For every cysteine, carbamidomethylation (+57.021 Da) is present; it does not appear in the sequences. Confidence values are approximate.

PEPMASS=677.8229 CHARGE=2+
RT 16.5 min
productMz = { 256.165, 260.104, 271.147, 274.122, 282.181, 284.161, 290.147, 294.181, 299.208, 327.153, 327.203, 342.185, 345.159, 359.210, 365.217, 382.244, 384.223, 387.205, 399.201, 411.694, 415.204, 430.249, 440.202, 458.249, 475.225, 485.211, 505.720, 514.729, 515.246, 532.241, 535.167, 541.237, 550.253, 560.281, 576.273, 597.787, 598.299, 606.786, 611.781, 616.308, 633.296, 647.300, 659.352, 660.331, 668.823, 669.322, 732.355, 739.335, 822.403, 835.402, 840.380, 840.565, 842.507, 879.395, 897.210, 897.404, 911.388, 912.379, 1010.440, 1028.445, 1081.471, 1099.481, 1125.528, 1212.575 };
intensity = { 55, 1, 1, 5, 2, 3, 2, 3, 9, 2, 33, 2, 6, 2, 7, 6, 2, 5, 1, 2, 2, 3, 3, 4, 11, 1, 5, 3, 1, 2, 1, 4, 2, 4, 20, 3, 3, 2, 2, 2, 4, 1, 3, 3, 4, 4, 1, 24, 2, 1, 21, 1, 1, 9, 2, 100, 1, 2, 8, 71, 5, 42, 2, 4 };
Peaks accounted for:
ion	m/z
y2	290.147
y4	475.225
y5	576.273
y6	739.335
y7	840.380
y8	897.404
y9	1028.445
y9^2	514.729
y10	1099.481
y11	1212.575
y11^2	606.786
b3	256.165
b4	327.203
b7	616.308
y7-H2O^2	411.694
y8-H2O	879.395
y8-H2O^2	440.202
y9-H2O	1010.440
y9-H2O^2	505.720
y10-H2O	1081.471
y10-H2O^2	541.237
y11-H2O^2	597.787
y12-H2O^2	633.296
b7-H2O	598.299
a4	299.208
prec-H2O^2	668.823
internal AMG	260.104
internal ALAM	387.205
prec-H2O^2 13C	669.322
Best candidate: AALAMGTYTGQDR (0.99)
Modified residues: none
Theoretical neutral mass: 1353.6347 Da
Mass error: -2.5 ppm
Intensity explained: 84%
Backbone bonds with an ion: 9 of 12
Precursor neutral mass: 1353.631 Da
Order taken from the database: G10-Q11, D12-R13

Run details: The sample originates from Myxococcus xanthus. Protease: trypsin. Instrument: Orbitrap Exploris 480; fragmentation: HCD.